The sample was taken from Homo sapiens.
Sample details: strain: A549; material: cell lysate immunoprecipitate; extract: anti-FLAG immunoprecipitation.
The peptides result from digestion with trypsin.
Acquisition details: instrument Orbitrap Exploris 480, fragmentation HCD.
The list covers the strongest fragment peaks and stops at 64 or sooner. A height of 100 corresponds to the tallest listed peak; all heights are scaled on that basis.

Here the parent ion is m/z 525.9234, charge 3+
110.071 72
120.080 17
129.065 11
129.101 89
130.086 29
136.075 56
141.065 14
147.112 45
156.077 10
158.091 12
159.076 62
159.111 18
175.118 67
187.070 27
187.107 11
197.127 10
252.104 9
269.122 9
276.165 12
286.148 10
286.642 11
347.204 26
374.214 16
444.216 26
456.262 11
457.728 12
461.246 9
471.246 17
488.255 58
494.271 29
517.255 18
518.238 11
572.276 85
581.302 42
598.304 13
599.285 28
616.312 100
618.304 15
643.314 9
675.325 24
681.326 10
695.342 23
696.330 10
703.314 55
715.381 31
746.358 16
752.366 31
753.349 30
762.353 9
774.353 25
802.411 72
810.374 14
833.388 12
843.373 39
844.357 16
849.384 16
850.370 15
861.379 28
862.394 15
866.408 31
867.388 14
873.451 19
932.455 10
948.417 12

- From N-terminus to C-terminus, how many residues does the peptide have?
  14 residues long.

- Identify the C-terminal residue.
  That is arginine (R).

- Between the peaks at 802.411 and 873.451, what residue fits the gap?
  The gap comes to 71.040. The residue that fits is alanine (A), residue mass 71.037.

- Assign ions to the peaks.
  y1 = 175.118, y3 = 374.214, y4 = 488.255, y5 = 616.312, y6 = 715.381, y7 = 802.411, y8 = 873.451, b3(2+) = 158.091, b4 = 444.216, b5 = 572.276, b5(2+) = 286.642, b6 = 703.314, b7 = 774.353, b8 = 861.379, y2-NH3 = 286.148, y5-NH3 = 599.285, b8-H2O = 843.373, b8-NH3 = 844.357, a7 = 746.358, a8 = 833.388, internal AS-H2O = 141.065, internal AS = 159.076, internal SV-CO = 159.111, internal SV = 187.107

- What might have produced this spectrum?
  SRAEQMASVQNAQR
Estimated probability: 0.99
Alternatives: none
Probable co-eluting peptide: DANGNSFATR/2 at m/z 526.74, with b2 = 187.070, y2 = 276.165, y3 = 347.204, y4 = 494.271, y5 = 581.302, y6 = 695.342, y7 = 752.366, y8 = 866.408